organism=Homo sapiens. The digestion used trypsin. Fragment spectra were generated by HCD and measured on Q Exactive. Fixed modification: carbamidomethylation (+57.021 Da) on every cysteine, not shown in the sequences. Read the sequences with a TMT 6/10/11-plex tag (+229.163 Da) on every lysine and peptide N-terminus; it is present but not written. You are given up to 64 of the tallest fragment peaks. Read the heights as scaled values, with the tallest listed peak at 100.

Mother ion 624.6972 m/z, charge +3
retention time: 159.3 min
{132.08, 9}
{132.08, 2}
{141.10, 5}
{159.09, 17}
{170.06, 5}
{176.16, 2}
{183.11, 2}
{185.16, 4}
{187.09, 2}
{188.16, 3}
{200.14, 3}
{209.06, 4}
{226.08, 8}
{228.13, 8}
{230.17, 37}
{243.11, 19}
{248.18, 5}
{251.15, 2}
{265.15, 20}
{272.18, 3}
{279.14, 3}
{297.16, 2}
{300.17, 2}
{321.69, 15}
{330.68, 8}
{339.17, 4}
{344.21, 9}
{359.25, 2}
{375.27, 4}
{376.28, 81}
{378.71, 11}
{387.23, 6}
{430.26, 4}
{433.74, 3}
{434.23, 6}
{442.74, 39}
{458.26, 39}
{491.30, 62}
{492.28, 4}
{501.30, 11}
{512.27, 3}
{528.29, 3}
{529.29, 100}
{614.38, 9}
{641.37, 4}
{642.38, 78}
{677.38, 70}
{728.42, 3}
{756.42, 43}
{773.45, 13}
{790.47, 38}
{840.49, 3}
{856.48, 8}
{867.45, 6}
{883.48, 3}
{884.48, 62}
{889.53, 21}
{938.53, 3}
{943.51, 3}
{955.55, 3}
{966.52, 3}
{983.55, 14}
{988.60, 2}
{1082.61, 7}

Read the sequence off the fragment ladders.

The neutral mass is 1871.070 Da for the 3+ precursor at m/z 624.6972.

Beginning at water plus a proton (19.018), read the y ions from the C-terminus:
y1 376.28: +357.26 = K(+229.16)
y2 491.30: +115.02 = D
y3 677.38: +186.08 = W
y4 790.47: +113.09 = L/I
y5 889.53: +99.06 = V
y6 988.60: +99.07 = V
Mass difference, last y ion to MH+: 883.48 = a stretch of undetermined residues

b series, N-terminal end first, starting from the mass of a proton (1.007):
b1 344.21: +343.20 = N with the terminal +229.16
b2 458.26: +114.05 = N
b3 529.29: +71.03 = A
b4 642.38: +113.09 = L/I
b5 756.42: +114.04 = N
b6 884.48: +128.06 = Q
b7 983.55: +99.07 = V
b8 1082.61: +99.06 = V

NNALNQVVLWDK is the matched peptide, and its calculated mass is 1871.067 Da. The mass differences alone cannot distinguish L from I.

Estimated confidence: confident, 99%
Explained peaks:
- imm(W), 159.09
- int LN-CO, 200.14
- int LN, 228.13
- intact tag, 230.17
- int NQ, 243.11
- int LW-CO, 272.18
- int LW, 300.17
- y3-NH3^2+, 330.68
- b1, 344.21
- y1-NH3, 359.25
- y1, 376.28
- y4-NH3^2+, 387.23
- a2, 430.26
- b2, 458.26
- y2, 491.30
- a3, 501.30
- b3-NH3, 512.27
- b3, 529.29
- a4, 614.38
- b4, 642.38
- y3, 677.38
- a5, 728.42
- b5, 756.42
- y4-NH3, 773.45
- y4, 790.47
- a6, 856.48
- b6-NH3, 867.45
- b6, 884.48
- y5, 889.53
- a7, 955.55
- b7-NH3, 966.52
- b7, 983.55
- y6, 988.60
- b8, 1082.61